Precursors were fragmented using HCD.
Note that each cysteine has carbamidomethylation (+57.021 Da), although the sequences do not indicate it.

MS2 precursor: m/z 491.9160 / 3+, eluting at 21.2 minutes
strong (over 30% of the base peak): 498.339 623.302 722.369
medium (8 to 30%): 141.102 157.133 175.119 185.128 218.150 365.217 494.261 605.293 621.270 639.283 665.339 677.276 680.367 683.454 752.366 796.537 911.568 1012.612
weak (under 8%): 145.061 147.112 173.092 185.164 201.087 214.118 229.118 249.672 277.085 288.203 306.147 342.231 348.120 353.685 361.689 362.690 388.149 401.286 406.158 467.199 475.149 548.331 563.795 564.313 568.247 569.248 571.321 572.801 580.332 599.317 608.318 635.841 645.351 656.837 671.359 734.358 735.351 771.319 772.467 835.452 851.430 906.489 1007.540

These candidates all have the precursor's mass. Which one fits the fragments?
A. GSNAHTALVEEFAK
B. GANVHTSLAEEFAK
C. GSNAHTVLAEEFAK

A, peptide GSNAHTALVEEFAK. Count of matched b and y ions: 19 for A, 6 for B and 14 for C.

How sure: 99%
Peak labels:
623.302 y5
722.369 y6
752.366 b8
639.283 b7
494.261 y4
365.217 y3
218.150 y2
157.133 internal-AL-CO
605.293 y5-H2O
665.339 y12++
621.270 b7-H2O
185.128 internal-AL
563.795 y10-H2O++
572.801 y10++
147.112 y1
1007.540 y9
734.358 b8-H2O
835.452 y7
906.489 y8
145.061 b2
608.318 y11++
388.149 internal-EEF-H2O
173.092 internal-TA
406.158 internal-EEF
229.118 internal-VE
599.317 y11-H2O++
467.199 b5
568.247 b6
361.689 y6++
851.430 b9